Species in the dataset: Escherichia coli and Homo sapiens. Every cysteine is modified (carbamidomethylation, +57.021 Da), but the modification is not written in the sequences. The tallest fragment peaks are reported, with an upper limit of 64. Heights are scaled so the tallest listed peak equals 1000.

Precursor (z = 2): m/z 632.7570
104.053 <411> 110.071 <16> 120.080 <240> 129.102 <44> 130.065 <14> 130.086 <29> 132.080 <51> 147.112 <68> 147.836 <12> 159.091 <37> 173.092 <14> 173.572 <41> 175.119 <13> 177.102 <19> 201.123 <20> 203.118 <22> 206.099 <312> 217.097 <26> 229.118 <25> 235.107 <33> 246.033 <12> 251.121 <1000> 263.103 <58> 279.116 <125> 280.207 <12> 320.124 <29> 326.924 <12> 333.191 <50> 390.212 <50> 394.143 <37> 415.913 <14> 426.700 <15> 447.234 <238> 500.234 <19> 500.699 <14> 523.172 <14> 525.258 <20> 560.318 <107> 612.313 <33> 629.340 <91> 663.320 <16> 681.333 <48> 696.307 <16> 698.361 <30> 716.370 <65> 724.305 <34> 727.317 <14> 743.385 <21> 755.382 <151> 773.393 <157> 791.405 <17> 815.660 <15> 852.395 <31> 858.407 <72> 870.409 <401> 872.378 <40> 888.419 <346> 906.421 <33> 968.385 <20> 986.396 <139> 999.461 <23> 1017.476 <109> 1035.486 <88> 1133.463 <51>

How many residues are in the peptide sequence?
The peptide is 11 residues long.

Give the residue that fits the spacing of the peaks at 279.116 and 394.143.
The gap comes to 115.027. The residue that fits is aspartate (D), residue mass 115.027.

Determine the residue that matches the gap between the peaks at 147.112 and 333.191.
Taking the difference yields 186.079, in agreement with tryptophan (W), residue mass 186.079.

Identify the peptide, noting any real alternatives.
1) MFDGSS[+79.9663]IGGWK [0.95]

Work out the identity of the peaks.
a2 251.121 | M immonium 104.053 | y9-H3PO4 888.419 | F immonium 120.080 | y4 447.234 | y8-H3PO4 773.393 | y9 986.396 | b2 279.116 | y5 560.318 | y6-H3PO4 629.340 | y10-H3PO4 1035.486 | y1 147.112 | y7-H3PO4 716.370 | int. FD 263.103 | y10 1133.463 | y2 333.191 | y3 390.212 | y1-H2O 129.102 | b3 394.143 | W immonium 159.091 | int. FD-CO 235.107 | int. FDG 320.124 | y1-NH3 130.086 | y9-H2O 968.385 | y6 727.317

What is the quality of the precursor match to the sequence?
Expected m/z 632.7570; deviation -0.1 ppm.

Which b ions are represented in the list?
b2 and b3.

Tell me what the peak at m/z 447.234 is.
m/z 447.234 = y4; the last 4 residues (GGWK), charge 1+.

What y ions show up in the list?
y1, y2, y3, y4, y5, y6, y9 and y10.